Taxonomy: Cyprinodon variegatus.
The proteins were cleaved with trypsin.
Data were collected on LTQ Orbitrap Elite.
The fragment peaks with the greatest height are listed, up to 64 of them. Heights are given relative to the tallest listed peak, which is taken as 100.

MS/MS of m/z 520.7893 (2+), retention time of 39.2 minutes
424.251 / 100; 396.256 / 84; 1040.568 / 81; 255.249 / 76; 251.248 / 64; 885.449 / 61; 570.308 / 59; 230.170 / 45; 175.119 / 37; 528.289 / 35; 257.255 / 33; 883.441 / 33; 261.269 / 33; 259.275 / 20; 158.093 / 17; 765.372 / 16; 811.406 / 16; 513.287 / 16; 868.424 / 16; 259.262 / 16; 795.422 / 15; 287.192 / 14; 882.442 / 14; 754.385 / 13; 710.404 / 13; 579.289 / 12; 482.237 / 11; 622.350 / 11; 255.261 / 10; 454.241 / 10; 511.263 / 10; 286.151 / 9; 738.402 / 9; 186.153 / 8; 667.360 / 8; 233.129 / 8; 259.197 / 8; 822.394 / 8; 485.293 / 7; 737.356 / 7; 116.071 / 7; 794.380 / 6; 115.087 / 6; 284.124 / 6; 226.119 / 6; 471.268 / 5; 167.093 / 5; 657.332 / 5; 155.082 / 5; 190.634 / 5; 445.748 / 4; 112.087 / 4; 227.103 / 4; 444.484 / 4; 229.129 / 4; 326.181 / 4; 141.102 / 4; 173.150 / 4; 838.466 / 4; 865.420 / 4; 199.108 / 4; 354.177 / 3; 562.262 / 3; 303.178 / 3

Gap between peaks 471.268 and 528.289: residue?
The two peaks differ by 57.021; this matches glycine (G), residue mass 57.021.

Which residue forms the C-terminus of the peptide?
R = arginine.

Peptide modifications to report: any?
Yes, report a TMT 6/10/11-plex tag on the N-terminus.

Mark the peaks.
y1: 175.119
y3: 303.178
y5: 471.268
y6: 528.289
y7: 657.332
y8: 754.385
b1: 287.192
b3: 513.287
b4: 570.308
b5: 667.360
b6: 738.402
b7: 795.422
y1-17: 158.093
y2-17: 229.129
y3-17: 286.151
y5-17: 454.241
y6-17: 511.263
y8-17: 737.356
a1: 259.197
a3: 485.293
a6: 710.404
p: 1040.568
int. GPA: 226.119
int. PEG: 284.124
imm. R-17: 112.087
tag ion: 230.170

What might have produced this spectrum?
(tmt)-GPEGPAGAR
Confidence: near certain

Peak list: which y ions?
y1, y3, y5, y6, y7 and y8.

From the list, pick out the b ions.
b1, b3, b4, b5, b6 and b7.

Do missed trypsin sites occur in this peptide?
Count: 0.